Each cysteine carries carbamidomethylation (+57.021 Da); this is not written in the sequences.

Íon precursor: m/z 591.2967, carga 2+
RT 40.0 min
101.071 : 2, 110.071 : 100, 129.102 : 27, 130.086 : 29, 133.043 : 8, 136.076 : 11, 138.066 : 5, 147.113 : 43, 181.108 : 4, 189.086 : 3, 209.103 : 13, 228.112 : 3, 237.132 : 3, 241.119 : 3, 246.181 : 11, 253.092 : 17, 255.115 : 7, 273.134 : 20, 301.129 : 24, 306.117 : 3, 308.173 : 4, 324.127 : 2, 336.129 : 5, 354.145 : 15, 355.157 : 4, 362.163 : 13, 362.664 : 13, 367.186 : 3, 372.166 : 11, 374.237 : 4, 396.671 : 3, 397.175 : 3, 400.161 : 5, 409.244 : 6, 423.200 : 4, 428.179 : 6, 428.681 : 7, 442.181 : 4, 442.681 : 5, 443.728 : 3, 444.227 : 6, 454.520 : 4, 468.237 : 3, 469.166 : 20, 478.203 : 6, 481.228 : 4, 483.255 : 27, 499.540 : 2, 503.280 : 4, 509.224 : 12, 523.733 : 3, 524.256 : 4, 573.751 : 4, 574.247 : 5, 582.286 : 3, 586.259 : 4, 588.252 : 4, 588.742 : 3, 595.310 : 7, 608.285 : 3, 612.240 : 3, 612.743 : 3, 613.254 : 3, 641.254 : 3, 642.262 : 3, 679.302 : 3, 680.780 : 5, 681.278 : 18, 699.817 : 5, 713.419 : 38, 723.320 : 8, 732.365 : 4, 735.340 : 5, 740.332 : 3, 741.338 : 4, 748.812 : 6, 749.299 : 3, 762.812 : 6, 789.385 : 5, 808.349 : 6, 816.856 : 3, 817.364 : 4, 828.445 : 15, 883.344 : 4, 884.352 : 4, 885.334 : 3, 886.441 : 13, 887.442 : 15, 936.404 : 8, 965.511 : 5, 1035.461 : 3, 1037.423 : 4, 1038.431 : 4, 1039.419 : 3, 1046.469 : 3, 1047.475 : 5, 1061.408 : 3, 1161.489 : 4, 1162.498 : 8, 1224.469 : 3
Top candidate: SEHDPIEQVK
P(correct): 0.99
PTMs: none | Monoisotopic mass: 1180.5724 Da | Explained intensity: 47% | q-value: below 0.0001 | Precursor neutral mass: 1180.579 Da
Fragment ions: imm(Q) = 101.071, imm(H) = 110.071, y1-18 = 129.102, y1-17 = 130.086, y1 = 147.113, a2 = 189.086, y2 = 246.181, int HD = 253.092, b3-18 = 336.129, b3 = 354.145, y3 = 374.237, b4 = 469.166, y8^2 = 483.255, y4 = 503.280, p-18^2 = 582.286, b6 = 679.302, y6 = 713.419, b7 = 808.349, y7 = 828.445, b8 = 936.404, y8 = 965.511, b9 = 1035.461

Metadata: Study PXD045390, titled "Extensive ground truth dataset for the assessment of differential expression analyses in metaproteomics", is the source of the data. Digestion protease: trypsin. Fragmentation: HCD; instrument: Orbitrap Exploris 480.